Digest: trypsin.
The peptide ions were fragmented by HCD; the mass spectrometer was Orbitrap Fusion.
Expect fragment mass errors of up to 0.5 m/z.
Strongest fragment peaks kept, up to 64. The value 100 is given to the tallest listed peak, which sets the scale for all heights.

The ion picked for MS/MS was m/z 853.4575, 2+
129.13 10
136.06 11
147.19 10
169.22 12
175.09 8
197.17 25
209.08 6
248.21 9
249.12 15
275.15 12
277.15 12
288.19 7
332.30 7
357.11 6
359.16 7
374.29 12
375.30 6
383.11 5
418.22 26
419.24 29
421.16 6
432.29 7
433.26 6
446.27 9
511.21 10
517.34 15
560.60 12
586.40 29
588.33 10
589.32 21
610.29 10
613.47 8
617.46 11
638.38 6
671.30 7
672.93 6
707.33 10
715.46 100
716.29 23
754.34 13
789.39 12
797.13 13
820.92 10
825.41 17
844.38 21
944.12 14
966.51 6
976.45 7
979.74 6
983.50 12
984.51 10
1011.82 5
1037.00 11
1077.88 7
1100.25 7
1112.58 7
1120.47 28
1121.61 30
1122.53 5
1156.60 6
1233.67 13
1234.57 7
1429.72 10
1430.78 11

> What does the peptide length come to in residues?
A total of 15 residues.

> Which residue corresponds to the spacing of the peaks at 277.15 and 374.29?
gap=97.14; residue=proline (P); residue mass=97.05

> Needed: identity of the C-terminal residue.
Lysine, written K.

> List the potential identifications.
IYPVIHEMHPTLAGK
Probability: 99%
Lower-ranked matches: n/a

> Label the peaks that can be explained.
y1-H2O (129.13); immonium Y (136.06); y1 (147.19); a2 (249.12); y3 (275.15); b2 (277.15); b3 (374.29); y6 or b5 (586.40); y11^2 (617.46); y13^2 (715.46); y14^2 (797.13); p-H2O^2 (844.38); y9 or b8 (983.50); y10 or b9 (1120.47); y11 (1233.67); y11 isotope (1234.57); y13 (1429.72); y13 isotope (1430.78)

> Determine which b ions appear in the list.
b2 and b3.

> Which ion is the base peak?
m/z 715.46 represents y13^2, namely the last 13 residues (PVIHEMHPTLAGK), charge 2+.

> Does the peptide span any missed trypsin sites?
None.

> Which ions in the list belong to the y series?
y1, y3, y11, y13 and y14.